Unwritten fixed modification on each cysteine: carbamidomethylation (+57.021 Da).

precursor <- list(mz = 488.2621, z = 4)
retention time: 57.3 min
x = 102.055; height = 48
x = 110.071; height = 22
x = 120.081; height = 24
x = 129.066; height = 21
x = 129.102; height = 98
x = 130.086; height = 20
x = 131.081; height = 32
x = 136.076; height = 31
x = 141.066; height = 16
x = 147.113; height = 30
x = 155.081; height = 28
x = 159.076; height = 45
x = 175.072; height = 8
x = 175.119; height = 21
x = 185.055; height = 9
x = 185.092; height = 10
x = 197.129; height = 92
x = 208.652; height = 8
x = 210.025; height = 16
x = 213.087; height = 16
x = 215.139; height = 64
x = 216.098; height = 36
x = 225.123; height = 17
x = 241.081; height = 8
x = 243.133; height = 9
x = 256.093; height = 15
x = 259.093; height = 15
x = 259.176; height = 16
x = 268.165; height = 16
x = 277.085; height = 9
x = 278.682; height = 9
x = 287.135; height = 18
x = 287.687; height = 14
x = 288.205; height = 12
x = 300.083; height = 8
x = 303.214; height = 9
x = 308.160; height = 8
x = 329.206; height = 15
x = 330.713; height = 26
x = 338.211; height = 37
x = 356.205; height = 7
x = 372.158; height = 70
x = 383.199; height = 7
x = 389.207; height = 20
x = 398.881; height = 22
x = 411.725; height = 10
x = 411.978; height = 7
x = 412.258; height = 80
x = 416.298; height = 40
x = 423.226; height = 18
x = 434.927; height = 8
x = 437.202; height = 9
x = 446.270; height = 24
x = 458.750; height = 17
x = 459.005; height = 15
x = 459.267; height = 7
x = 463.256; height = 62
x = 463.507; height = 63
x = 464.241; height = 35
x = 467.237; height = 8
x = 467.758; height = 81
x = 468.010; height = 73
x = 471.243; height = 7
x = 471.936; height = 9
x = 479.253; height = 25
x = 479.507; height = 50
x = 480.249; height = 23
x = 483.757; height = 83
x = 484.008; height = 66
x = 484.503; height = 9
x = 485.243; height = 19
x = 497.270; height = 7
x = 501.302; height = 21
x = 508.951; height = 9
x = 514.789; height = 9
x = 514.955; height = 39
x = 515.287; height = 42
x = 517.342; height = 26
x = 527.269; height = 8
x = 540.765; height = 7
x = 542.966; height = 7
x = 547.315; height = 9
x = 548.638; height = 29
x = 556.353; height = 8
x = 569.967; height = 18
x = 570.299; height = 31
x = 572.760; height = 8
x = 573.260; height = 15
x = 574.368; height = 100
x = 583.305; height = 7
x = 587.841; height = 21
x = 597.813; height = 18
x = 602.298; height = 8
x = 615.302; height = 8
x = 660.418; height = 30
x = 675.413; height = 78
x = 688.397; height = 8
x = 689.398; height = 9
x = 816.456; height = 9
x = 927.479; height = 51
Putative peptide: ELM(+15.99)EEKKEEITGTLRK
How sure: secure
PTMs: oxidation on M3 | Calculated monoisotopic mass: 1949.0139 Da | Precursor error: +2.7 ppm | Intensity explained: 40% | Bonds covered: 10 of 15 | From protein: Talin-1 (TLN1, Q9Y490) | Species: Homo sapiens | Residues the ladder does not order: E1-L2, M3-E5, K7-E8, E9-I10
Fragment assignments:
147.113,y(1)+
303.214,y(2)+
416.298,y(3)+
208.652,y(3)++
517.342,y(4)+
259.176,y(4)++
574.368,y(5)+
287.687,y(5)++
675.413,y(6)+
338.211,y(6)++
459.267,y(8)++
587.841,y(10)++
434.927,y(11)+++
569.967,y(14)+++
243.133,b(2)+
129.102,y(1)-H2O+
130.086,y(1)-NH3+
556.353,y(5)-H2O+
278.682,y(5)-H2O++
329.206,y(6)-H2O++
514.789,y(9)-H2O++
515.287,y(9)-NH3++
225.123,b(2)-H2O+
372.158,b(3)-H2O+
572.760,b(9)-H2O++
573.260,b(9)-NH3++
102.055,a(1)+
215.139,a(2)+
483.757,parent-H2O++++
484.008,parent-NH3++++
570.299,y(14)+++ isotope
Further peaks fit a co-eluting peptide: TGGAYIPPAK, 2+, precursor 487.77. Ions: b(2)+ 159.076, b(3)+ 216.098, b(4)+ 287.135, y(4)+ 412.258, y(6)+ 688.397, y(8)+ 816.456

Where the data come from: Sample species: Homo sapiens. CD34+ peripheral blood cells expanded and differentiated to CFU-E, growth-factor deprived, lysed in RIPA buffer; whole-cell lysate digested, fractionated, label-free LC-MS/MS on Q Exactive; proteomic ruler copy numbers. Conditions of this sample: strain: primary erythroid progenitor (CFU-E) cells; material: whole cell lysate; clinical group: healthy donor; treatment: unstimulated, growth factor deprived; method: label-free LC-MS/MS, Q Exactive. The digestion used trypsin. These are HCD spectra.